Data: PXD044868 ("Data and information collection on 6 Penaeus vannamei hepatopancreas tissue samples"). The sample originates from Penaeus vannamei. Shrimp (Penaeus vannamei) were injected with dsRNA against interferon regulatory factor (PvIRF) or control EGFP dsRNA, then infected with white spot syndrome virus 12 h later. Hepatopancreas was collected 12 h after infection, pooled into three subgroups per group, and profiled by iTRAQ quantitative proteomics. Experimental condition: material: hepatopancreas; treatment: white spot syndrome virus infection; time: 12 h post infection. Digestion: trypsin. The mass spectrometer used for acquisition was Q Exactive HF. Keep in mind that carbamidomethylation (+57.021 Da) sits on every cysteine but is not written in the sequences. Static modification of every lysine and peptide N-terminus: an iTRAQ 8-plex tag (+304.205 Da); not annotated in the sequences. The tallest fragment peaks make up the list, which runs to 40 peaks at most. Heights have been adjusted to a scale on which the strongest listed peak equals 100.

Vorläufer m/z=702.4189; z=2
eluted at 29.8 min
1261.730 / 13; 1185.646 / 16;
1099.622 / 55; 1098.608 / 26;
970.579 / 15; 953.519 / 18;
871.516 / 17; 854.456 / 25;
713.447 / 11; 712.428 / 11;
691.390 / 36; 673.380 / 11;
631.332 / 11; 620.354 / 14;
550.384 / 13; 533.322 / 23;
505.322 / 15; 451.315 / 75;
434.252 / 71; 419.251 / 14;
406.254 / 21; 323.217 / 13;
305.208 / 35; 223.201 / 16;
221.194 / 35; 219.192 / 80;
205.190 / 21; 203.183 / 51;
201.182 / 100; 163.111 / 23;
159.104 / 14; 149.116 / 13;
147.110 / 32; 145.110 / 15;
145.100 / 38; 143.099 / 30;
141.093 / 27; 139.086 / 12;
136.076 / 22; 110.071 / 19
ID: EVSAYVK 99%
Explained intensity: 35%
Observed mass: 1402.823 Da
Order taken from the database: none
Fragment ions: Imm-Y at 136.076 | a1 at 406.254 | b1 at 434.252 | y1 at 451.315 | a2 at 505.322 | b2 at 533.322 | y2 at 550.384 | b3 at 620.354 | b4-H2O at 673.380 | b4 at 691.390 | y3 at 713.447 | b5 at 854.456 | y5 at 871.516 | b6 at 953.519 | y6 at 970.579